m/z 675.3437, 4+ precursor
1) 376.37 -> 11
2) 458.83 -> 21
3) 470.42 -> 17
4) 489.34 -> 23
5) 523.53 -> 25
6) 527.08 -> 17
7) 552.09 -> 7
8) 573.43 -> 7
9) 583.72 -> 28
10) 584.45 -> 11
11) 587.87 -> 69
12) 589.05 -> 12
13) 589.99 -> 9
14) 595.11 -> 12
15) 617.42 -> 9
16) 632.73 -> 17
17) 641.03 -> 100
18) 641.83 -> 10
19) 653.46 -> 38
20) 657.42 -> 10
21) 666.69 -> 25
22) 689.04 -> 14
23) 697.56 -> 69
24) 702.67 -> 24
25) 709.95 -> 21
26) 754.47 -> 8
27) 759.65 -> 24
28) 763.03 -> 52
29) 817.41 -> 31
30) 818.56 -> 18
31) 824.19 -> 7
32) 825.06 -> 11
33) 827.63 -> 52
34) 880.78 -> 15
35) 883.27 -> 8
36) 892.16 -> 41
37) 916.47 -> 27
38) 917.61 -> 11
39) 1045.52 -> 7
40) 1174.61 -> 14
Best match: (+229.16)-ETIEDVEEMLNNLPGVTSVHSR [almost certain, 99%]
Modified residues: a TMT 6/10/11-plex tag on the N-terminus
Monoisotopic mass: 2697.3482 Da
Precursor mass error: -0.9 ppm
Cleavages seen: 11 of 21
From protein: 26S proteasome non-ATPase regulatory subunit 13 (PSMD13, Q9UNM6)
Protein positions: 133-154
Species: Homo sapiens
Measured neutral mass: 2697.346 Da
Identified fragments: y12²⁺ (641.03) | y13²⁺ (697.56) | b8²⁺ (587.87) | y15²⁺ (827.63) | y14²⁺ (763.03) | y16²⁺ (892.16) | b9²⁺ (653.46) | b5 (817.41) | y11²⁺ (583.72) | b6 (916.47) | y18³⁺ (666.69) | b5 M+1 (818.56) | y9²⁺ (470.42) | y10²⁺ (527.08) | b13²⁺ (880.78) | b8 (1174.61) | y16³⁺ (595.11) | b6 M+1 (917.61) | b12²⁺ (824.19) | b3 (573.43) | b7 (1045.52) | y15³⁺ (552.09)

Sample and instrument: In terms of species, the sample is from Homo sapiens. Sample details: fraction: 5. Cleavage enzyme: trypsin. The measurements used Orbitrap Fusion Lumos as the mass spectrometer and CID for fragmentation. Expect fragment mass errors of up to 0.5 m/z.